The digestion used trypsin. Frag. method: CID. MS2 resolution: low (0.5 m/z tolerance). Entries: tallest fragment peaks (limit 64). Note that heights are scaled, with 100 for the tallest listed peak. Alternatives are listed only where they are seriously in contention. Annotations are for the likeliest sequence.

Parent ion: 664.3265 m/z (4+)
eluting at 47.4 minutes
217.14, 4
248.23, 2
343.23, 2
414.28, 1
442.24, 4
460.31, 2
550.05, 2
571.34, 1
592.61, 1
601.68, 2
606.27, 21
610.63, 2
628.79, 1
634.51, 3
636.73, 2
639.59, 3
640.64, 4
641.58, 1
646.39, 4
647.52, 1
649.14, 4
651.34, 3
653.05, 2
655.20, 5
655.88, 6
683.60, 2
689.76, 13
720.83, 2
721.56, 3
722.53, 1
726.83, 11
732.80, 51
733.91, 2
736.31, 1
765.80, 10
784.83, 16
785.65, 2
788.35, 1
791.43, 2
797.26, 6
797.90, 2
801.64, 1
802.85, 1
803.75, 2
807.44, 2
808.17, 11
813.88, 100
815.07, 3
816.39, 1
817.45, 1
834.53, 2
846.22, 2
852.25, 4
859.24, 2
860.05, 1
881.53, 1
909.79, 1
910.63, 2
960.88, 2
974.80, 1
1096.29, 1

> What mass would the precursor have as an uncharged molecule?
2653.277 Da = 4 × (m/z − 1.00728).

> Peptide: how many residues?
Its length is 26 residues.

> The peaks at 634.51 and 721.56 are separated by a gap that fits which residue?
The difference is 87.05, which corresponds to serine (S), residue mass 87.03.

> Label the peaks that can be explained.
mz,ion
217.14,b2
248.23,y2
442.24,b5-H2O
460.31,b5
634.51,y6
640.64,y19+++
689.76,y20+++
721.56,y7
722.53,y7 M+1
726.83,y21-H2O+++ or y21-NH3+++
732.80,y21+++
765.80,y22+++
784.83,y23+++
813.88,y24+++

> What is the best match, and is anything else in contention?
TDSGVEFTTTGSHSDKGIISGSLETK
Conf.: 99%